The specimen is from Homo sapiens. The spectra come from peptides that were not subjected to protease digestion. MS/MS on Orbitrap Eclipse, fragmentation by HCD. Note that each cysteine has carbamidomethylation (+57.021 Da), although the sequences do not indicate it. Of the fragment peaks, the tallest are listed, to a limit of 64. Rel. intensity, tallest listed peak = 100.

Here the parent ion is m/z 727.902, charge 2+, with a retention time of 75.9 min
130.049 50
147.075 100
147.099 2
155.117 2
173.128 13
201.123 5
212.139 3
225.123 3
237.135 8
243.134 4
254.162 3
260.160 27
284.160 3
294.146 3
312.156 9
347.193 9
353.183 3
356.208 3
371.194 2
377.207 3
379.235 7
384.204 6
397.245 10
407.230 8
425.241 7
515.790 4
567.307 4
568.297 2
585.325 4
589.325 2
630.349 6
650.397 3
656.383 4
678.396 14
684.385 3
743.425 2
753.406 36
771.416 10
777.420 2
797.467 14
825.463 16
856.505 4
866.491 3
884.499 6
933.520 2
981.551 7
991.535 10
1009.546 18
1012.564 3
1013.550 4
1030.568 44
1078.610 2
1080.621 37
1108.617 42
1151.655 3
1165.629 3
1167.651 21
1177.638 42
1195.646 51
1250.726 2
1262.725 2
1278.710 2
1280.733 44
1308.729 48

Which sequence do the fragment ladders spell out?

The uncharged mass of the precursor at m/z 727.902 (2+) is 1453.789 Da.

y series read C-terminus first; origin at water plus a proton (19.018):
y1 147.075: +128.057 = Q
y2 260.160: +113.085 = L/I
y3 347.193: +87.033 = S
y? 630.349: +283.156 = a gap that this step does not resolve
y? 777.420: +147.071 = F
y? 933.520: +156.100 = R
y? 1030.568: +97.048 = P
From the final y ion to the whole peptide (MH+): 424.23 = a gap that this step does not resolve

b ions in order from the N-terminus, measured from a proton (1.007):
b? 225.123: +224.116 = a gap that this step does not resolve
b? 312.156: +87.033 = S
b? 425.241: +113.085 = L/I
b? 678.396: +253.155 = a gap consistent with P + R
b? 825.463: +147.067 = F
b? 1009.546: +184.083 = a gap consistent with P + S
b? 1108.617: +99.071 = V
b? 1195.646: +87.029 = S
b? 1308.729: +113.083 = L/I
(MH+ - H2O) less the final b ion: 128.06 = Q

Reading, N- to C-terminus: {224.116}SLPRF{184.083}VSLQ (unresolved stretches are given as masses). L is written for L/I.

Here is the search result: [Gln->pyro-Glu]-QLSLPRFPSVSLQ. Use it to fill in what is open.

224.116: [Gln->pyro-Glu]-QL, 224.116 by calculation
184.083: PS, 184.085 by calculation
Whole peptide: calculated 1453.793 Da, measured 1453.789.

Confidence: firm, 99%
What each peak is: y1 +Q (147.075), y2 +L (260.160), y3 +S (347.193), y6 +PSV (630.349), y7 +F (777.420), y8 +R (933.520), y9 +P (1030.568), y9++ (515.790), b2 +[Gln->pyro-Glu]-QL (225.123), b3 +S (312.156), b4 +L (425.241), b6 +PR (678.396), b7 +F (825.463), b9 +PS (1009.546), b10 +V (1108.617), b11 +S (1195.646), b12 +L (1308.729), y1-NH3 (130.049), y2-NH3 (243.134), y9-H2O (1012.564), y9-NH3 (1013.550), b3-H2O (294.146), b4-H2O (407.230), b9-H2O (991.535), b11-H2O (1177.638), b11-H2O++ (589.325), a3 (284.160), a4 (397.245), a6 (650.397), a7 (797.467), a9 (981.551), a10 (1080.621), a11 (1167.651), a12 (1280.733), int. LS-CO (173.128), int. LS (201.123), int. PR (254.162), int. PSVS (371.194), int. PRFPSV (684.385)